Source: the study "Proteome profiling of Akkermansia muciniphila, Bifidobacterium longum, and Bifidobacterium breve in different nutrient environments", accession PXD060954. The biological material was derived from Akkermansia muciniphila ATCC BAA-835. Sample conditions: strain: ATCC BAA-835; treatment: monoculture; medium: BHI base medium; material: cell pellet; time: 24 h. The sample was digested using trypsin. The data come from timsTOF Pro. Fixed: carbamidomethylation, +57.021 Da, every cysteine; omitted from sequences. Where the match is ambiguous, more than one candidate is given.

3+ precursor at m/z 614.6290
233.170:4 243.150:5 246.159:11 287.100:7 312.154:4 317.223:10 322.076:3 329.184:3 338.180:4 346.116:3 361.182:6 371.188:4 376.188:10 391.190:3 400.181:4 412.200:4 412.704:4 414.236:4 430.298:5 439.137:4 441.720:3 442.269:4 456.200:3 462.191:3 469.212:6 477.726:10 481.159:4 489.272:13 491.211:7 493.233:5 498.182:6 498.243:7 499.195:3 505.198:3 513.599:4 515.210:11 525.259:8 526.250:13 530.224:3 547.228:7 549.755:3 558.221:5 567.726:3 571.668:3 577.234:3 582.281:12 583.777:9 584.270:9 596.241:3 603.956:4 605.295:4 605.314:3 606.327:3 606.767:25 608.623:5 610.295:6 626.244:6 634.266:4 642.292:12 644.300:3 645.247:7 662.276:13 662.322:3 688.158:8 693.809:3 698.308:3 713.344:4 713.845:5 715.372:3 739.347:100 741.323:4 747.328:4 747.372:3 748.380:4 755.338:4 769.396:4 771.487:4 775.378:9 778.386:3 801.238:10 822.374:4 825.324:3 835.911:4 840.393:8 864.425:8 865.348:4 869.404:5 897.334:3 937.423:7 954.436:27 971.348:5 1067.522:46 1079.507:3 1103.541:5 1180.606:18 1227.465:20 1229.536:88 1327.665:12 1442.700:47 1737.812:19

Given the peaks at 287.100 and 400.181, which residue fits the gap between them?
The residue matching the gap of 113.081 is leucine or isoleucine (L/I), residue mass 113.084.

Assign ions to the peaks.
246.16 y2 +AR, 361.18 y3 +D, 498.24 y4 +H, 642.29 y6 +GS, 739.35 y7 +P, 840.39 y8 +T, 954.44 y9 +N, 477.73 y9 2+, 1067.52 y10 +I, 1180.61 y11 +I, 1327.67 y12 +F, 1442.70 y13 +D, 778.39 y14 2+ +I, 835.91 y15 2+ +D, 864.43 y16 2+ +G, 287.10 b3 +NGD, 400.18 b4 +I, 515.21 b5 +D, 662.28 b6 +F, 1103.54 b10, 822.37 y8-H2O, 937.42 y9-NH3, 469.21 y9-NH3 2+, 525.26 y10-H2O 2+, 713.34 y13-NH3 2+, 769.40 y14-H2O 2+, 498.18 b5-NH3, 645.25 b6-NH3, 608.62 parent-H2O 3+, 329.18 int. INT, 376.19 int. IDF, 442.27 int. IINT, 489.27 int. IDFI, 491.21 int. DIDF, 713.85 y13-NH3 2+ iso1

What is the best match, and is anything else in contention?
NGDIDFIINTPGSHDAR
Assignment confidence: 0.99

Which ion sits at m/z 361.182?
The m/z 361.182 peak is y3, meaning the last 3 residues (DAR), charge 1+.

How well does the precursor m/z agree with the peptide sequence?
Compared with the calculated m/z (614.6307), the error amounts to -2.8 ppm.

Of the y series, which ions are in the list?
y2, y3, y4, y6, y7, y8, y9, y10, y11, y12, y13, y14, y15 and y16.